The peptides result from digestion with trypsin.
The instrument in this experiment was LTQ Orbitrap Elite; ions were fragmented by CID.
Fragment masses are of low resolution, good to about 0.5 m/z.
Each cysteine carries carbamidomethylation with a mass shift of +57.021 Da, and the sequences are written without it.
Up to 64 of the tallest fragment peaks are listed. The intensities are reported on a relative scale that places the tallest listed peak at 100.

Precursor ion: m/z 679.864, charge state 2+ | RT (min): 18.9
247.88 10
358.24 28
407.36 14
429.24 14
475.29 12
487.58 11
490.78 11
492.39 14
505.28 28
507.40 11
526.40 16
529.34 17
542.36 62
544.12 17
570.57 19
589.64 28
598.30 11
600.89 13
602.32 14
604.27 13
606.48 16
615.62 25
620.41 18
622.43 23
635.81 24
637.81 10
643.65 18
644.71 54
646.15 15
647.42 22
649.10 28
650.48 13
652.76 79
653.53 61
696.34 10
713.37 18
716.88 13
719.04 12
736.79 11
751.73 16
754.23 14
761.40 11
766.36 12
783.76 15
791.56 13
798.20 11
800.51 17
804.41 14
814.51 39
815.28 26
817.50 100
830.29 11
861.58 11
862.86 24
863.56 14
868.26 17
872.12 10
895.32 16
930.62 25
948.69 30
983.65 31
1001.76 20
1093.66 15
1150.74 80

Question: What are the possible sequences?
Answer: AHGYIPSKFPNK (prob. 99%)

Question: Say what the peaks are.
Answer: y7 at 817.50, y10 at 1150.74, b5 at 542.36, y11(2+) at 644.71, b9-H2O at 983.65, y4 at 505.28, y3 at 358.24, y8 at 930.62, y7-NH3 at 800.51, y9 at 1093.66, b4 at 429.24

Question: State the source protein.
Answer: Plasminogen (PLG, P00747), residues 216 to 227.

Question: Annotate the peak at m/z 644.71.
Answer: m/z 644.71 corresponds to y11(2+), i.e. the last 11 residues (HGYIPSKFPNK), charge 2+.

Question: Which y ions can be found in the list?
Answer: y3, y4, y7, y8, y9, y10 and y11.